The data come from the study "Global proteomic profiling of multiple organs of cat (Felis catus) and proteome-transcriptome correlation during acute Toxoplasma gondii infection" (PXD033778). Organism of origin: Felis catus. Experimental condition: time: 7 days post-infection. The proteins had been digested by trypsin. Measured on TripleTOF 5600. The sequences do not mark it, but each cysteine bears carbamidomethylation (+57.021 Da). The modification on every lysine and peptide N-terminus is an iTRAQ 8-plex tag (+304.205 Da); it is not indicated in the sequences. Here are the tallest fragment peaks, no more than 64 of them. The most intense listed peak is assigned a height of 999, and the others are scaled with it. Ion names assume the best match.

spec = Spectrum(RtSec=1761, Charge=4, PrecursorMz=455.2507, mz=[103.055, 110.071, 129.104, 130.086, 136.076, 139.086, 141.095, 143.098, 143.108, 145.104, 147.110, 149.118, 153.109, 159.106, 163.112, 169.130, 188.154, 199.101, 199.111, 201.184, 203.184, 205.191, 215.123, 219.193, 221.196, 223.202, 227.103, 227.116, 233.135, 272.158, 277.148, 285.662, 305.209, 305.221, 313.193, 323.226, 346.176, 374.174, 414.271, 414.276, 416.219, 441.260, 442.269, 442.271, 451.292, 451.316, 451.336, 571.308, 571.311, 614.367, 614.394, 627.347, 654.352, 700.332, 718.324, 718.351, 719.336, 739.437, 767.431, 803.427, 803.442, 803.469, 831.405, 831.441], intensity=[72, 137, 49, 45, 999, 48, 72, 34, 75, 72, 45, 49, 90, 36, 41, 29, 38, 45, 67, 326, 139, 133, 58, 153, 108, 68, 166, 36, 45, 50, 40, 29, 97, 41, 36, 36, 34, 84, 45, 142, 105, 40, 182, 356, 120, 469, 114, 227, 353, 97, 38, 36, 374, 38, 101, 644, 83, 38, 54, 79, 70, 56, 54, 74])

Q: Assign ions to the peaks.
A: 451.316 y1 +K; 442.271 b1 +H; 571.311 b2 +E; 718.351 b3 +M[+15.9949]; 831.441 b4 +L; 416.219 b4++; 654.352 b3-CH4SO; 700.332 b3-H2O; 767.431 b4-CH4SO; 414.276 a1; 803.442 a4; 227.103 int(PE); 110.071 immonium H; 136.076 immonium Y

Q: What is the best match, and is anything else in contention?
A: HEM[+15.9949]LPEFYK
Est. probability: 90%
Other contenders: none close